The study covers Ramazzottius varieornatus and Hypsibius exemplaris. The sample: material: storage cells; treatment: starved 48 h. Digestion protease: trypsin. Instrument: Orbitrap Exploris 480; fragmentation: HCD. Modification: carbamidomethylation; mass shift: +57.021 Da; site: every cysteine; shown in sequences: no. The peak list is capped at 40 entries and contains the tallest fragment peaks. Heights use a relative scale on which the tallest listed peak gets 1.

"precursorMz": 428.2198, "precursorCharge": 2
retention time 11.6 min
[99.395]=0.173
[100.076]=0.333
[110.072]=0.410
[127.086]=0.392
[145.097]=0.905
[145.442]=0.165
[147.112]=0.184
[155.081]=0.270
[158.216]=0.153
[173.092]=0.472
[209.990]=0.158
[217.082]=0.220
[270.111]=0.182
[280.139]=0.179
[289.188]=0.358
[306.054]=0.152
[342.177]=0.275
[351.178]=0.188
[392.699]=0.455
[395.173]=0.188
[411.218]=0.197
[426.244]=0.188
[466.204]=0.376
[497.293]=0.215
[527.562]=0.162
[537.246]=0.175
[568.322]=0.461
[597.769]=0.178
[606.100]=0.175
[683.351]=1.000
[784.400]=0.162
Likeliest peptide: ATDAAHAAK, probability 99%
Calculated mass: 854.4246 Da; Error: +0.5 ppm; Share of listed intensity explained: 67%; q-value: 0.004; Protein match: LEA5 (RvY_18026-1, A0A1D1W653); Protein positions: 265-273; Residues the ladder does not order: none
Peak identities:
- 683.351: y7
- 145.097: a2
- 173.092: b2
- 568.322: y6
- 392.699: y8++
- 110.072: H immonium
- 289.188: y3
- 342.177: y7++
- 155.081: b2-H2O
- 217.082: int(TD)
- 497.293: y5
- 351.178: int(AAHA)
- 426.244: y4
- 147.112: y1
- 270.111: b3-H2O
- 280.139: int(AAH)
- 784.400: y8